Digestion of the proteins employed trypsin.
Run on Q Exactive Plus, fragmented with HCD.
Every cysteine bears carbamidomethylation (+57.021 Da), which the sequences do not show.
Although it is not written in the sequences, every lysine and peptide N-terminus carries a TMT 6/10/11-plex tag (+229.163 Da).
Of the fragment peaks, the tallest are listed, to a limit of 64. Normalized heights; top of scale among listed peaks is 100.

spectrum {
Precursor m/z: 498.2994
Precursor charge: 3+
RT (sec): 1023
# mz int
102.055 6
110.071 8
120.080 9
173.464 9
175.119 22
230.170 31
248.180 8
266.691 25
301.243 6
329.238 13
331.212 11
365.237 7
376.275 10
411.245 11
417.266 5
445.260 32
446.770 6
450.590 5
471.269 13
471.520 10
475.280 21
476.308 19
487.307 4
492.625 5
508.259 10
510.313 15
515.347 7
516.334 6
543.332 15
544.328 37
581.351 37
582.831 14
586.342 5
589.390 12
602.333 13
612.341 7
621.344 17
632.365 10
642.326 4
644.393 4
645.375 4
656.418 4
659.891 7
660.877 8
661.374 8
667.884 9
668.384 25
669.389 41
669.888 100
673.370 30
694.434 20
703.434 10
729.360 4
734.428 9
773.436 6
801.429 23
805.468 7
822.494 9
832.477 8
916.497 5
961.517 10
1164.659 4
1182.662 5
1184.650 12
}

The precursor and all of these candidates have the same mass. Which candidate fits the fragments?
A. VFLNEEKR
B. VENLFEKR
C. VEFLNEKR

Answer: A

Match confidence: 0.99
Peak assignments:
| m/z | ion |
|---|---|
| 102.06 | imm. E |
| 120.08 | imm. F |
| 175.12 | y1 |
| 230.17 | intact tag |
| 266.69 | y2^2 |
| 301.24 | a1 |
| 329.24 | b1 |
| 331.21 | y3^2 |
| 476.31 | b2 |
| 492.63 | p-17^3 |
| 515.35 | y2-17 |
| 582.83 | y7^2 |
| 589.39 | b3 |
| 644.39 | y3-17 |
| 659.89 | b7^2 |
| 703.43 | b4 |
| 773.44 | y4-17 |
| 832.48 | b5 |
| 961.52 | b6 |
| 1164.66 | y7 |
Probably mixed in: SGAVEQLAVHVR [z=3] - y3 411.25, b3 445.26, y4 510.31, b4 544.33, y5 581.35, b5 673.37, y6 694.43, b6 801.43, y7 822.49